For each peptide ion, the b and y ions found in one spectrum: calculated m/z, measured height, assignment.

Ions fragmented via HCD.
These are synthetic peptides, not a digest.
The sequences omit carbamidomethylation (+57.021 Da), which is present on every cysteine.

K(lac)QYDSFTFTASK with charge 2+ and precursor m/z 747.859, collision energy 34
1294.595:0.11 [y11]|1166.536:0.94 [y10]|1003.473:0.37 [y9]|888.446:0.31 [y8]|841.373:0.03 [b6]|801.414:0.12 [y7]|654.346:0.33 [y6]|607.272:0.07 [b4]
553.298:0.31 [y5]|492.245:0.20 [b3]|471.714:0.03 [b7 2+]|406.230:0.46 [y4]|329.182:1.00 [b2]|305.182:0.32 [y3]|234.145:0.43 [y2]|147.113:0.27 [y1]

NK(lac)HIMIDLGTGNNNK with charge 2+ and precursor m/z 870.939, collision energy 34
1426.711:0.24 [y13]|1289.652:0.37 [y12]|1176.568:0.92 [y11]|1045.527:0.19 [y10]|932.443:0.44 [y9]|924.461:0.19 [b7]|817.416:0.32 [y8]|713.859:0.17 [y13 2+]
704.332:0.42 [y7]|696.350:0.26 [b5]|647.311:0.18 [y6]|565.309:0.52 [b4]|546.263:0.21 [y5]|489.242:0.18 [y4]|452.225:1.00 [b3]|315.166:0.55 [b2]
261.156:0.77 [y2]|147.113:0.32 [y1]

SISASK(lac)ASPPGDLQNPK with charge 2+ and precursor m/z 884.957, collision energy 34
1410.722:0.08 [y13]|1123.574:0.26 [y11]|1052.537:0.40 [y10]|965.505:1.00 [y9]|868.452:0.20 [y8]|599.351:0.07 [y5]|486.267:0.05 [y4]|483.256:0.09 [y9 2+]
359.193:0.16 [b4]|358.208:0.11 [y3]|288.155:0.19 [b3]|244.166:0.14 [y2]|201.123:0.16 [b2]|147.113:0.06 [y1]

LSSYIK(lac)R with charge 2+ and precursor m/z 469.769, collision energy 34
738.414:1.00 [y5]|651.382:0.32 [y4]|564.303:0.10 [b5]|488.319:0.08 [y3]|375.235:0.30 [y2]|288.155:0.04 [b3]|201.123:0.07 [b2]|175.119:0.56 [y1]

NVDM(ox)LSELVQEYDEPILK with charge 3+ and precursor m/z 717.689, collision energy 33
1134.568:0.26 [y9]|1006.509:0.52 [y8]|918.424:0.38 [b8]|877.467:0.53 [y7]|805.340:0.28 [b7]|714.403:0.47 [y6]|599.376:0.33 [y5]|589.265:0.23 [b5]
476.181:0.12 [b4]|470.334:0.91 [y4]|329.146:0.27 [b3]|260.197:0.43 [y2]|214.119:0.16 [b2]|147.113:1.00 [y1]

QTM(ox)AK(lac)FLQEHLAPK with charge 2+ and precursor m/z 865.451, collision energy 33
1500.788:0.07 [y12]|1353.753:0.19 [y11]|1282.715:0.26 [y10]|1082.599:0.68 [y9]|935.531:0.38 [y8]|822.447:0.23 [y7]|694.388:0.12 [y6]|677.380:0.05 [y11 2+]
641.861:0.06 [y10 2+]|565.346:0.20 [y5]|448.186:0.29 [b4]|428.287:0.12 [y4]|377.149:0.08 [b3]|315.203:0.40 [y3]|244.166:1.00 [y2]|230.114:0.17 [b2]
147.113:0.22 [y1]

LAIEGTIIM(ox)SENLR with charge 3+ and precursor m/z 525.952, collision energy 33
1278.636:0.14 [y11]|1149.593:0.79 [y10]|991.524:0.39 [y8]|878.440:0.01 [y7]|696.364:0.57 [y12 2+]|639.822:0.72 [y11 2+]|575.300:1.00 [y10 2+]|496.266:0.13 [y8 2+]
427.255:0.02 [b4]|298.213:0.11 [b3]|266.148:0.03 [y4 2+]|185.128:0.91 [b2]|175.119:0.06 [y1]